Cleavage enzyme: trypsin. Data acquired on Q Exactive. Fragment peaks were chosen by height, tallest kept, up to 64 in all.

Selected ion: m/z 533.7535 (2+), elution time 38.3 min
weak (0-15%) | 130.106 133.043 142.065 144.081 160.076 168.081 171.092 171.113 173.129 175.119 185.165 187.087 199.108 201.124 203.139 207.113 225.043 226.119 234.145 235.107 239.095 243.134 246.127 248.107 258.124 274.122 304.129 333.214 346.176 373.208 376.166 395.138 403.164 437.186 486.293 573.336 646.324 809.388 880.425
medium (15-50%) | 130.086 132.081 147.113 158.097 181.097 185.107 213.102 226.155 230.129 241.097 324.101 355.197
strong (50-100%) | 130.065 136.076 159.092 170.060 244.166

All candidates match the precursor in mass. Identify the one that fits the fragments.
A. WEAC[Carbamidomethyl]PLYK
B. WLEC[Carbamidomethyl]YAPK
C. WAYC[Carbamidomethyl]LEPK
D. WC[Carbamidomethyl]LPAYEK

Candidate C.

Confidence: firm, 99%
What each peak is: 147.113 -> y1+ +K | 244.166 -> y2+ +P | 373.208 -> y3+ +E | 486.293 -> y4+ +L | 646.324 -> y5+ +C[Carbamidomethyl] | 809.388 -> y6+ +Y | 880.425 -> y7+ +A | 258.124 -> b2+ +WA | 130.086 -> y1-NH3+ | 226.155 -> y2-H2O+ | 355.197 -> y3-H2O+ | 230.129 -> a2+ | 207.113 -> int. AY-CO | 235.107 -> int. AY | 243.134 -> int. LE | 246.127 -> int. C[Carbamidomethyl]L-CO | 274.122 -> int. C[Carbamidomethyl]L | 324.101 -> int. YC[Carbamidomethyl] | 395.138 -> int. AYC[Carbamidomethyl] | 403.164 -> int. C[Carbamidomethyl]LE | 437.186 -> int. YC[Carbamidomethyl]L | 133.043 -> imm C(cam) | 136.076 -> imm Y | 159.092 -> imm W